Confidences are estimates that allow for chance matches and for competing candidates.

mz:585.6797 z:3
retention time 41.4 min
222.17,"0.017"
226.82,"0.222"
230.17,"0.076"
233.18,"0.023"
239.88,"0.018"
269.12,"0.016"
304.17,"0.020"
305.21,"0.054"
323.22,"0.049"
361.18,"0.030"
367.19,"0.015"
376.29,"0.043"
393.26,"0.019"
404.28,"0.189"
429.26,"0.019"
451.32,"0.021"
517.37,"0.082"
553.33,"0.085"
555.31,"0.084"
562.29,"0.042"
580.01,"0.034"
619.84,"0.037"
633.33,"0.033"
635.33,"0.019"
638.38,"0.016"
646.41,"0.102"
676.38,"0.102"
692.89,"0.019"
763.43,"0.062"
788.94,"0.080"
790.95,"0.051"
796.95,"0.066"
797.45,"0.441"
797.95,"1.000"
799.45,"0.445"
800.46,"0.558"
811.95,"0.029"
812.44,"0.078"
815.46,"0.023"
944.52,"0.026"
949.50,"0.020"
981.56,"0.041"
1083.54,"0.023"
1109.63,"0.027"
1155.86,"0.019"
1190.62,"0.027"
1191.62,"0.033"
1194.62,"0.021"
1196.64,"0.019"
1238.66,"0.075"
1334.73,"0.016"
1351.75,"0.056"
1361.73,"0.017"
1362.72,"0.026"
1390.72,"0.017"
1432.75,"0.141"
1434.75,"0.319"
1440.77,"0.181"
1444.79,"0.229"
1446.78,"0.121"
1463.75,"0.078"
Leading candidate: (+304.21)-VIEQTSK(+304.21)GER
Confidence: very high
Modifications: a TMTpro tag on the N-terminus and a TMTpro tag on K7; Elemental formula: C63[13C]14H133N17[15N]4O24; Error: -0.6 ppm; Explained intensity: 16%; Taxon: Bdellovibrio bacteriovorus; Neutral mass: 1754.017 Da; Cleavage: one end was not made by the enzyme; Order taken from the database: T5-K7, G8-R10
Ions assigned:
- 361.18: y3
- 981.56: y6
- 1109.63: y7
- 555.31: y7²⁺
- 1238.66: y8
- 619.84: y8²⁺
- 1351.75: y9
- 676.38: y9²⁺
- 404.28: b1
- 517.37: b2
- 646.41: b3
- 1334.73: y9-NH3
- 376.29: a1
- 305.21: intact tag

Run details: Digestion enzyme: trypsin. Acquisition instrument: Orbitrap Fusion Lumos.